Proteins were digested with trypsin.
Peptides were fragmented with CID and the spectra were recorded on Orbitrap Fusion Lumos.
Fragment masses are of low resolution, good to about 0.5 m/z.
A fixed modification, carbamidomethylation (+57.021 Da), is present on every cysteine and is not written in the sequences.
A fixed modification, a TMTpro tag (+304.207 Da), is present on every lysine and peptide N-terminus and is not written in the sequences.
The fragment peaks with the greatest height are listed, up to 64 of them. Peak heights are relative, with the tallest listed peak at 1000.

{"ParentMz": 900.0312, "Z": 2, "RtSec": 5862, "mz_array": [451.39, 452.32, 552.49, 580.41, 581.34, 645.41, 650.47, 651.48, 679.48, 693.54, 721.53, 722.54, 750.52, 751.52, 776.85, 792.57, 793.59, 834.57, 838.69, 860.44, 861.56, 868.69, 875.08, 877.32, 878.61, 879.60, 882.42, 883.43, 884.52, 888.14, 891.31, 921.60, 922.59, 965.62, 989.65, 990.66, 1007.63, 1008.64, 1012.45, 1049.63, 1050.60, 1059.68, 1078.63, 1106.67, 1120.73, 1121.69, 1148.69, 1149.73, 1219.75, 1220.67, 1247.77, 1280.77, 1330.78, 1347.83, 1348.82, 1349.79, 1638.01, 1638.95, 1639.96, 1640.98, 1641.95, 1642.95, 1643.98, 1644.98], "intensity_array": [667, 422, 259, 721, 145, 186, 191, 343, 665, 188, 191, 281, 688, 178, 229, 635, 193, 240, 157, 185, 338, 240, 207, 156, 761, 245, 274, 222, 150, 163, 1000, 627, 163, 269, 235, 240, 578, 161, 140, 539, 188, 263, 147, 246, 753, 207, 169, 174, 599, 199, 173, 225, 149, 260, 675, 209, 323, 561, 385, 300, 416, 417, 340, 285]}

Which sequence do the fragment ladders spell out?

The precursor's neutral mass is 1798.048 Da, given m/z 900.0312 and charge 2+.

y ladder, read from the C-terminal end, beginning with water plus a proton (19.018):
y1 451.39: +432.37 = K(+304.21)
y3 693.54: +242.15 = maybe E + L/I, or N + Q; order not shown
y4 750.52: +56.98 = G
y5 878.61: +128.09 = Q
y6 1007.63: +129.02 = E
y7 1120.73: +113.10 = L/I
y8 1219.75: +99.02 = V
y9 1347.83: +128.08 = Q
Going from the last y ion to the whole peptide (MH+): 451.23 = F with the terminal +304.21

From the N-terminus, the b series, with one proton (1.007) as its origin:
b 679.48: +678.47 = unidentified residues
b 792.57: +113.09 = L/I
b 921.60: +129.03 = E
b 1049.63: +128.03 = Q
b 1106.67: +57.04 = G
b 1348.82: +242.15 = maybe E + L/I, or N + Q; order not shown
Step from the final b ion to the whole peptide (MH+ - H2O): 432.22 = K(+304.21)

Reading, N- to C-terminus: FQVLEQG[242.15]K (unresolved stretches are given as masses). Mass does not tell L from I, so L stands for either.

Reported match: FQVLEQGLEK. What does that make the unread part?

LE weighs 242.127, for the gap of 242.15.
Peptide mass: 1798.049 Da (calculated).

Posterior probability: 99%
Peaks accounted for:
| m/z | ion |
|---|---|
| 451.39 | y1+ |
| 552.49 | a2+ |
| 580.41 | y2+ or b2+ |
| 651.48 | a3+ |
| 679.48 | b3+ |
| 693.54 | y3+ |
| 750.52 | y4+ |
| 751.52 | y4+ M+1 |
| 792.57 | b4+ |
| 793.59 | b4+ M+1 |
| 878.61 | y5+ |
| 879.60 | y5+ M+1 |
| 891.31 | prec-H2O++ |
| 921.60 | b5+ |
| 922.59 | b5+ M+1 |
| 989.65 | y6-H2O+ |
| 990.66 | y6-NH3+ |
| 1007.63 | y6+ |
| 1008.64 | y6+ M+1 |
| 1049.63 | b6+ |
| 1050.60 | b6+ M+1 |
| 1078.63 | a7+ |
| 1106.67 | b7+ |
| 1120.73 | y7+ |
| 1121.69 | y7+ M+1 |
| 1219.75 | y8+ |
| 1220.67 | y8+ M+1 |
| 1330.78 | b9-H2O+ or y9-NH3+ |
| 1347.83 | y9+ |
| 1348.82 | b9+ |
| 1349.79 | b9+ M+1 |